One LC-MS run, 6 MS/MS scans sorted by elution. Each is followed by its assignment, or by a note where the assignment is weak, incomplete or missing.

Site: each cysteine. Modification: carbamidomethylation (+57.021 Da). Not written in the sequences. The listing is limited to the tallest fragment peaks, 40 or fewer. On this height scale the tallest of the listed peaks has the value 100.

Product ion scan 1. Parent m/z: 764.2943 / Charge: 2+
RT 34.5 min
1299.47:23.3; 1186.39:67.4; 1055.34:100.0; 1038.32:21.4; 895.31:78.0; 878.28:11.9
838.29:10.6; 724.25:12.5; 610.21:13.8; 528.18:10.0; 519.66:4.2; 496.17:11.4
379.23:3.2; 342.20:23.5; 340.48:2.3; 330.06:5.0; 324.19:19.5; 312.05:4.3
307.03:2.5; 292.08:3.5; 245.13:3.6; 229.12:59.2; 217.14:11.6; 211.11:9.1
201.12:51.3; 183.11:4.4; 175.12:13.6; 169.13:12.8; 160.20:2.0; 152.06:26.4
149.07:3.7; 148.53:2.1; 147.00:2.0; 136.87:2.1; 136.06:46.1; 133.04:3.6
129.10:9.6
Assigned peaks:
133.04: imm. C(cam)
175.12: y1
201.12: a2
211.11: b2-H2O
217.14: int(LM-CO)
229.12: b2
245.13: int(LM)
292.08: int(MC)
324.19: b3-H2O
342.20: b3
519.66: y8-NH3 2+
528.18: y8 2+
610.21: y4
724.25: y5
838.29: y6
878.28: y7-NH3
895.31: y7
1038.32: y8-NH3
1055.34: y8
1186.39: y9
1299.47: y10
Possible peptides: {"EVLMCGNNN(+0.98)CCR": "95%"}
Matched intensity: 80%

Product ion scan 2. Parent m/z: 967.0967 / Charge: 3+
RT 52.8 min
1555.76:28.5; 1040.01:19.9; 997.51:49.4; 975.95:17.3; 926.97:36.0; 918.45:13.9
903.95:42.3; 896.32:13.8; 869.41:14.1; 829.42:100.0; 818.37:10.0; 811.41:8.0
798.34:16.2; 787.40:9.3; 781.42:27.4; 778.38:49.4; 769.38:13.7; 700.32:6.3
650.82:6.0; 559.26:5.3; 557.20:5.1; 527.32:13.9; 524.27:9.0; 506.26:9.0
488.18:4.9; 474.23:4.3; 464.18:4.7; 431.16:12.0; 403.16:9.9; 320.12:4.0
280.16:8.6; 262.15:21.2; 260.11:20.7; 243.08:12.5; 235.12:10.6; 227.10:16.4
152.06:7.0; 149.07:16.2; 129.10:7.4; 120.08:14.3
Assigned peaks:
120.08: imm. F
129.10: y1-H2O
227.10: int(PE)
235.12: int(PH)
243.08: b2-NH3
260.11: b2
474.23: y4-NH3
524.27: int(PEPSL)
650.82: y13-H3PO4 2+
778.38: y16-H3PO4 2+
811.41: y8-H2O
818.37: y16-H2O 2+
829.42: y8
926.97: y19-H3PO4 2+
975.95: y19 2+
997.51: y10
1040.01: y21-H3PO4 2+
1555.76: y16-H3PO4
Possible peptides: {"MQNGFGSPEPSLPGTPHS(+79.97)PAPPSGGTWK via the M+1 peak": "70%", "MQNGFGSPEPSLPGT(+79.97)PHSPAPPSGGTWK via the M+1 peak": "10%", "anything else": "20%"}
Same sequence; the site is what is uncertain.

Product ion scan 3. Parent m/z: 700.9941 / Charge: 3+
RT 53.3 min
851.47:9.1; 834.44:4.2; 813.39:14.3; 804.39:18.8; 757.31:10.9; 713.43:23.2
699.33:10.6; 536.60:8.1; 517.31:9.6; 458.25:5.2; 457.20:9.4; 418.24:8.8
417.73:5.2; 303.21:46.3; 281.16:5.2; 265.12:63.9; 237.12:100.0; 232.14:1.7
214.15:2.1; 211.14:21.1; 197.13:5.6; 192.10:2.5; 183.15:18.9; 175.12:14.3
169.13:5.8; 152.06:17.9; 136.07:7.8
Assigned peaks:
169.13: int(PV-CO)
175.12: y1
183.15: int(IP-CO)
197.13: int(PV)
211.14: int(IP)
237.12: a2
265.12: b2
303.21: y2
418.24: y3
517.31: y4
713.43: y6
813.39: y15-H3PO4 2+
Possible peptides: {"TYIPLMDNADSS(+79.97)PVVDKR": "70%", "TYIPLMDNADS(+79.97)SPVVDKR": "20%"}
Same sequence; the site is what is uncertain.

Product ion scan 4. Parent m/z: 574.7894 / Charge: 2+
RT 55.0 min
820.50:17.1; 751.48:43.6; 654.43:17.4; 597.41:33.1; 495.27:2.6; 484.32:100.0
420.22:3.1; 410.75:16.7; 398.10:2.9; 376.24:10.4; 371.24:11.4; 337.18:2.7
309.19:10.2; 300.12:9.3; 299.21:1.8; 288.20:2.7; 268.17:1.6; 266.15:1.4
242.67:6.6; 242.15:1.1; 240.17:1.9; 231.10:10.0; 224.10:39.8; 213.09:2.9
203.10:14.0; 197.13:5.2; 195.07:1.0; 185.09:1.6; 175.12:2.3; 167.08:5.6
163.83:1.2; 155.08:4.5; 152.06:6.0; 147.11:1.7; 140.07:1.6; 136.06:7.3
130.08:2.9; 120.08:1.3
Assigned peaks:
155.08: int(PG)
197.13: int(PV)
203.10: a2
213.09: b2-H2O
231.10: b2
268.17: int(PGI)
288.20: y2
299.21: y5 2+
300.12: b3-H3PO4
376.24: y7 2+
398.10: b3
410.75: y8-H3PO4 2+
484.32: y4
597.41: y5
654.43: y6
751.48: y7
820.50: y8-H3PO4
Possible peptides: {"TES(+79.97)PGIPVRI": "99%"}
Matched intensity: 72%; Peptide ends: one end was not made by the enzyme

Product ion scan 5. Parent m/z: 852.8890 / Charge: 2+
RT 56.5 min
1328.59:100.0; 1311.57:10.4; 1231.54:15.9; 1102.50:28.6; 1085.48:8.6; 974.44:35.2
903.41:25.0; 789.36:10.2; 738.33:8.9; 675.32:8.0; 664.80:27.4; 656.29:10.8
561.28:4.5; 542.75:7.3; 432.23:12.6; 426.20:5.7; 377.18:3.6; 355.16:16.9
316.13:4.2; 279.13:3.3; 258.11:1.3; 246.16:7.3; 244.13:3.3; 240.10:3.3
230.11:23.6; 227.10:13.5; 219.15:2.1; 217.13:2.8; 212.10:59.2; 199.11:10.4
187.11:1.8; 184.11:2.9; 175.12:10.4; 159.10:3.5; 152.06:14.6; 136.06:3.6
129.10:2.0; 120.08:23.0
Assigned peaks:
120.08: imm. F
175.12: y1
199.11: int(PE-CO)
212.10: b2-H2O
227.10: int(PE)
230.11: b2
240.10: int(EQ-H2O)
246.16: y2
258.11: int(EQ)
316.13: int(EW)
355.16: int(PEQ)
377.18: b3
426.20: int(PEQA)
432.23: y3
542.75: y9-H2O 2+
561.28: y4
656.29: y11-NH3 2+
664.80: y11 2+
675.32: y5
738.33: y12 2+
789.36: y6
903.41: y7
974.44: y8
1085.48: y9-NH3
1102.50: y9
1231.54: y10
1311.57: y11-NH3
1328.59: y11
Possible peptides: {"(+43.01)-SVFPEQANNNEWAR": "85%", "anything else": "15%"}
Matched intensity: 93%

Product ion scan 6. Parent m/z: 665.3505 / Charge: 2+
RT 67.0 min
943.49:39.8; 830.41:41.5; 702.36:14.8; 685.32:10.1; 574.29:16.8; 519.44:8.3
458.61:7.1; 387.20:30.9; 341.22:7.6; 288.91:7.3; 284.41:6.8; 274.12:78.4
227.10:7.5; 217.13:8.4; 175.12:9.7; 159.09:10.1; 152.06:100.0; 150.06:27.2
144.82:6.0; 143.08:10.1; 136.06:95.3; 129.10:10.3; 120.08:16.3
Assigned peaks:
143.08: b1
175.12: y1
274.12: b2
387.20: b3
574.29: y5
685.32: y6-NH3
702.36: y6
830.41: y7
943.49: y8
Possible peptides: {"(+43.01)-VMLLQQGLNDR": "85%", "anything else": "15%"}
Matched intensity: 44%

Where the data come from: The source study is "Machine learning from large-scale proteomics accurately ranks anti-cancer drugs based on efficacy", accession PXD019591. Derived from Homo sapiens. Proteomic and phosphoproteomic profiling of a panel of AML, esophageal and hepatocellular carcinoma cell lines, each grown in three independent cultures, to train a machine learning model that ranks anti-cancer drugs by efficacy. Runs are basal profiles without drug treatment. Experimental condition: material: cancer cell line. Digest: trypsin. Data were collected on Q Exactive Plus.